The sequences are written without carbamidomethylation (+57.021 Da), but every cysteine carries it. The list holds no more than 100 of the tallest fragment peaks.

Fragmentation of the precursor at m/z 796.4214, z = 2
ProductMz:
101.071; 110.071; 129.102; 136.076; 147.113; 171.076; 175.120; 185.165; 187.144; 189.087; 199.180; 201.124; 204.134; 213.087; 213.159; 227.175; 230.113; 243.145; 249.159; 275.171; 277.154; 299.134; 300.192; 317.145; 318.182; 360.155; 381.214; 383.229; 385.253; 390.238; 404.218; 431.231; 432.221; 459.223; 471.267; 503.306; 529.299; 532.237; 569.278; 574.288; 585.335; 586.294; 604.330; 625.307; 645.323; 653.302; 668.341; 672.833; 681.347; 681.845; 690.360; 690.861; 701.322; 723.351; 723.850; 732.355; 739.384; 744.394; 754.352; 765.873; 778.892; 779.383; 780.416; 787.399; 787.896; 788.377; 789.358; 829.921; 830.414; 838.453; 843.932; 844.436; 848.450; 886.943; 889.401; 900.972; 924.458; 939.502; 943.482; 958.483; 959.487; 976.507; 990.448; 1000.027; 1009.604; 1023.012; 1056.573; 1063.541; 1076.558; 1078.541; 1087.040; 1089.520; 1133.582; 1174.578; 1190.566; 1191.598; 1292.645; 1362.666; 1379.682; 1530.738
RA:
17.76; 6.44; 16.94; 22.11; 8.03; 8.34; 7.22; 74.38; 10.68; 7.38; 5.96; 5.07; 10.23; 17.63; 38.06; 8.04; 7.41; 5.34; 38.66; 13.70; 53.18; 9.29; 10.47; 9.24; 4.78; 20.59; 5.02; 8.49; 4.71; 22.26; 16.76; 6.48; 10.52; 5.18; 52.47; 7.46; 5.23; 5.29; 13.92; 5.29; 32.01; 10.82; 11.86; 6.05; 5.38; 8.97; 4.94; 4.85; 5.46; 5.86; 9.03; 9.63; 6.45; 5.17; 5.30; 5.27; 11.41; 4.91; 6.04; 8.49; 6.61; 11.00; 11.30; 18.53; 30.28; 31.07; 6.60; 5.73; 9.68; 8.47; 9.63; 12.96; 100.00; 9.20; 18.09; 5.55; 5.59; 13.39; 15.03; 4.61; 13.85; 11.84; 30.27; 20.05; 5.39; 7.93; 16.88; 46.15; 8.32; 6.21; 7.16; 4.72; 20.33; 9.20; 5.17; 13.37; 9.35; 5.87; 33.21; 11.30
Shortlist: {"VISTQSQPFTVEAGK": 0.99}
Mods: none | Monoisotopic mass: 1590.8253 Da | Mass error: +1.8 ppm | Intensity explained: 36% | Precursor neutral mass: 1590.828 Da | Residues whose order the peaks leave open: V1-I2, P8-F9, T10-V11
Fragment matches: immonium Q = 101.071, y1-H2O = 129.102, y1 = 147.113, a2 = 185.165, y2 = 204.134, b2 = 213.159, y3 = 275.171, internal-STQ-H2O = 299.134, b3 = 300.192, internal-STQ = 317.145, b4-H2O = 383.229, y4 = 404.218, b5 = 529.299, internal-PFTVE = 574.288, y6 = 604.330, internal-PFTVEA = 645.323, b7 = 744.394, y8 = 848.450, y9-NH3 = 959.487, y9 = 976.507, y10 = 1063.541, y11-NH3 = 1174.578, y11 = 1191.598, y12 = 1292.645, y13 = 1379.682

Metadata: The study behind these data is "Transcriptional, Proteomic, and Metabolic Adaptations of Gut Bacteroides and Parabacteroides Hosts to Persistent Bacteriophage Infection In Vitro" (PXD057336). The proteins had been digested by trypsin. Setup: Orbitrap Exploris 480, HCD.